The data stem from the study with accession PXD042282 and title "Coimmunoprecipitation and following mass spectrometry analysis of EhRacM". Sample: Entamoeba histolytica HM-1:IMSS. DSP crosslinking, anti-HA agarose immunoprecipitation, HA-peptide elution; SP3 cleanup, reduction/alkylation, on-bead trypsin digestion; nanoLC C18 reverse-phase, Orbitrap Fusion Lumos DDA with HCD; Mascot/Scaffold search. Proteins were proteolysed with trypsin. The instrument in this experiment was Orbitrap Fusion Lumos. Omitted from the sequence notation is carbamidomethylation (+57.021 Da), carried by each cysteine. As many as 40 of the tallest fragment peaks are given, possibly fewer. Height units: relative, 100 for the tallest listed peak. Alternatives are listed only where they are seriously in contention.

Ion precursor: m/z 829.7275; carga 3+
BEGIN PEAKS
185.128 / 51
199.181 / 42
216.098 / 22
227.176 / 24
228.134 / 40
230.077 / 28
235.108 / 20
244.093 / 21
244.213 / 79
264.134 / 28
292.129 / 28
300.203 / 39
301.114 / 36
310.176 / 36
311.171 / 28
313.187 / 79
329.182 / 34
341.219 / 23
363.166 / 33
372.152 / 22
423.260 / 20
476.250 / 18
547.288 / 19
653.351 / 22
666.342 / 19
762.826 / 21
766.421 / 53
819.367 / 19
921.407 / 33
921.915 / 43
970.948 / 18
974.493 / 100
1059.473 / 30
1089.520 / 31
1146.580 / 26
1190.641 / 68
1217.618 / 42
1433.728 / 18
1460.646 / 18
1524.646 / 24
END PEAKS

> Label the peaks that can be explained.
185.128 b2+, 228.134 internal-AVG, 310.176 y2+, 313.187 b3+, 363.166 internal-QYA, 423.260 y3+, 476.250 b4+, 547.288 b5+, 653.351 y5+, 762.826 y12++, 819.367 y13++, 921.407 y15++, 921.915 y15++ isotope, 970.948 y16++, 974.493 y8+, 1089.520 y9+, 1460.646 y12-CH4SO+, 1524.646 y12+

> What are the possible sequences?
AIQYAVGFLCQM(ox)DPSHTELYK
Reliability: 99%

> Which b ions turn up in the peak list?
b2, b3, b4 and b5.

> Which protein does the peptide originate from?
Sulfotransferase (EHI_092490, C4LV11), residues 34 to 54.

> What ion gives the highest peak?
What appears at m/z 974.493 is y8+, namely the last 8 residues (PSHTELYK), charge 1+.